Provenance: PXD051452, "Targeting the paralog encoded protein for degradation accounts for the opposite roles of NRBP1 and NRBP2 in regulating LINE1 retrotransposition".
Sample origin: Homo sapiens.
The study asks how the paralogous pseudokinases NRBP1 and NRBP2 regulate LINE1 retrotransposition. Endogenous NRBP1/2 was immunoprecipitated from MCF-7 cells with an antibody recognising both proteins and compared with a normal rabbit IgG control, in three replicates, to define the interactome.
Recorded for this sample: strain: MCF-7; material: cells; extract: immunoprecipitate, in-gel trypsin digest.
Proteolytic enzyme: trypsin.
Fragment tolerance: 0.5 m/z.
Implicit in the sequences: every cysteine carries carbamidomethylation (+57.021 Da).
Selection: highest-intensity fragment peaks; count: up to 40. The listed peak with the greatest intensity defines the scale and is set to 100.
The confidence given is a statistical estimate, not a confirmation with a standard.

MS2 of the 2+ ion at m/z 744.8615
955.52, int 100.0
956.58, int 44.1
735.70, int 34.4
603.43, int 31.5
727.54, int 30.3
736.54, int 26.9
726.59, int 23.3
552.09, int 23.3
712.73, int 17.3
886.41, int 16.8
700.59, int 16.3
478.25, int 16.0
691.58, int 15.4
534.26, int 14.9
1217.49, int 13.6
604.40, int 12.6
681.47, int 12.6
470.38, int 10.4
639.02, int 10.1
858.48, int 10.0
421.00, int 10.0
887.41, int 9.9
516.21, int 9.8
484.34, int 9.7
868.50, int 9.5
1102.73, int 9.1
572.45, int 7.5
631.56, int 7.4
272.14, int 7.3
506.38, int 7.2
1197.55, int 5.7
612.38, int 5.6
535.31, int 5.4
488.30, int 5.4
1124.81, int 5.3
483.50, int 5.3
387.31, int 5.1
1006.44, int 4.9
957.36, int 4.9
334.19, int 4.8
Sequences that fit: {"LSGEM(ox)PPASPSFPR": "fairly high, 90%"}
Chemical formula: C65H101N17O21S; Precursor error: +0.4 ppm; Bonds covered: 6 of 13; Protein match: Lethal(3)malignant brain tumor-like protein 3 (L3MBTL3, Q96JM7); Location: 600-613; Residues the ladder does not order: L1-E4, P7-S9, S11-F12, P13-R14
Matched peaks:
y2: 272.14
y4: 506.38
y5: 603.43
y8: 858.48
y9: 955.52
y9^2+: 478.25
y10: 1102.73
y10^2+: 552.09
b4: 387.31
b5: 534.26
b9: 886.41
b12: 1217.49
y4-H2O: 488.30
b5-H2O: 516.21
b9-H2O: 868.50
precursor-H2O^2+: 735.70
b5 isotope: 535.31
y5 isotope: 604.40
b9 isotope: 887.41
y9 isotope: 956.58